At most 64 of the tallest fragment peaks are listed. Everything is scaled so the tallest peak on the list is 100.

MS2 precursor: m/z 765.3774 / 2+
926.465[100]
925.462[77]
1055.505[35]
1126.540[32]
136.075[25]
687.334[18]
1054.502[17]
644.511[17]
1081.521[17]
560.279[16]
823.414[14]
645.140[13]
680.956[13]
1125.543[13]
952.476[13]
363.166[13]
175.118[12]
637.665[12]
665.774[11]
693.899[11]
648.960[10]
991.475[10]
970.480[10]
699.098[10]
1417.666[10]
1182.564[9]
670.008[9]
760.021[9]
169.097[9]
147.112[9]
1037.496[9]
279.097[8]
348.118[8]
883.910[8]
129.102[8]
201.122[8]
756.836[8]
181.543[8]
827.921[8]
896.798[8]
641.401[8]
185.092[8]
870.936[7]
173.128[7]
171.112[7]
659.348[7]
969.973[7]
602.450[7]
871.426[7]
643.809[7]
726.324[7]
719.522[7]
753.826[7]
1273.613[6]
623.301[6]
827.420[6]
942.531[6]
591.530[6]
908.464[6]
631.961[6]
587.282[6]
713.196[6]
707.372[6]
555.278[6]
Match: IGSFAEPSSVSFSSK
How sure: very likely, 90%
Elemental formula: C68H104N16O24 | Intensity explained: 18% | Organism: Homo sapiens | Neutral mass: 1528.740 Da | Stretches of unproven order: I1-G2, S3-F4, P7-V10, S11-S14
Identified fragments:
ion	m/z
y1-H2O	129.102
y1	147.112
b2	171.112
y5	555.278
b6-H2O	587.282
y9	925.462
y10	1054.502
y11	1125.543

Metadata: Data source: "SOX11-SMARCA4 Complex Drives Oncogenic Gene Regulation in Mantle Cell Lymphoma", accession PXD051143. The sample under study is from Homo sapiens. Recorded for this sample: strain: JVM2; material: nuclear protein extract; genotype: BioID2-SOX11 fusion; treatment: doxycycline 0.1 ug/mL and biotin 50 uM; time: 24 h; extract: streptavidin pull-down of biotinylated proteins. Enzyme: trypsin. Acquired on Orbitrap Fusion Lumos with HCD.